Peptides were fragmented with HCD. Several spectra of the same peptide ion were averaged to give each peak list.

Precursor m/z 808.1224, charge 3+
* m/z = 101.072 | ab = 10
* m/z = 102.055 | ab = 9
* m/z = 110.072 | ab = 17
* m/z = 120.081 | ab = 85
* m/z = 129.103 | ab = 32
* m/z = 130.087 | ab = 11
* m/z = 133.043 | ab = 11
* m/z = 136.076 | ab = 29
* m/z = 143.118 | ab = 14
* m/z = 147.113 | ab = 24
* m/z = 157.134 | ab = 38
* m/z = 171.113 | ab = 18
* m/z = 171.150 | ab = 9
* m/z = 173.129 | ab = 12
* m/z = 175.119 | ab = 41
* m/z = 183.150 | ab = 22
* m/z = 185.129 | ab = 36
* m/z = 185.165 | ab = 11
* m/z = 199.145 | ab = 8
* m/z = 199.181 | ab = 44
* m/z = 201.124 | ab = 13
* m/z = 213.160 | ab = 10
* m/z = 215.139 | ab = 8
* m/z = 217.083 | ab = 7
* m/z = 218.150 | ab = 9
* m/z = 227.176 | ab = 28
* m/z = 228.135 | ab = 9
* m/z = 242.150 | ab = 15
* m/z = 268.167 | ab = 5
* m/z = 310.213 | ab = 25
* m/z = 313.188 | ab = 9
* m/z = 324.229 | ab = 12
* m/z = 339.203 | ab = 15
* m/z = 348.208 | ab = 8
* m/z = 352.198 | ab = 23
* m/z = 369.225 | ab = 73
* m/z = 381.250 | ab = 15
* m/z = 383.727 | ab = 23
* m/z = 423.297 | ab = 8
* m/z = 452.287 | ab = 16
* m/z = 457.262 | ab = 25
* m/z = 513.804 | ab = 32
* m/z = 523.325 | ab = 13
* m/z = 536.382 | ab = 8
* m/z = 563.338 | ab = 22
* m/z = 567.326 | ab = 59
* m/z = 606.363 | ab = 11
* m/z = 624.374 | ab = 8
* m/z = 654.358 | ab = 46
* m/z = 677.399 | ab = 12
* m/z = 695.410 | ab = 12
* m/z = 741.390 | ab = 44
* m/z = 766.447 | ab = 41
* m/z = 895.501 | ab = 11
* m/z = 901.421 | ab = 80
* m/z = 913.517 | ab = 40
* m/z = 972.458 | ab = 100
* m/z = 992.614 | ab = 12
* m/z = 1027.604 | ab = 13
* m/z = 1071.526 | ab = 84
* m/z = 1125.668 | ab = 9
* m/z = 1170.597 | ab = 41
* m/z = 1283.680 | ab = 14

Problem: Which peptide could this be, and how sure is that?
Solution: LLPLVAAATAAFLVVAC(+57.02)SSPTPPR (confident)

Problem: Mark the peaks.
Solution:
  120.08 immonium F
  133.04 immonium C(cam)
  143.12 int. VA-CO
  171.11 int. VA
  171.15 int. VV-CO
  175.12 y1
  185.17 int. LV-CO
  199.15 int. VV
  199.18 a2
  213.16 int. LV
  227.18 b2
  242.15 int. VAA
  310.21 int. PLV
  313.19 int. VAAA
  324.23 b3
  352.20 y3-NH3
  369.23 y3
  381.25 int. PLVA
  423.30 int. LPLV
  452.29 int. PLVAA
  523.33 int. PLVAAA
  536.38 b5
  567.33 y5
  654.36 y6
  741.39 y7
  901.42 y8
  972.46 y9
  992.61 b11
  1071.53 y10
  1170.60 y11
  1283.68 y12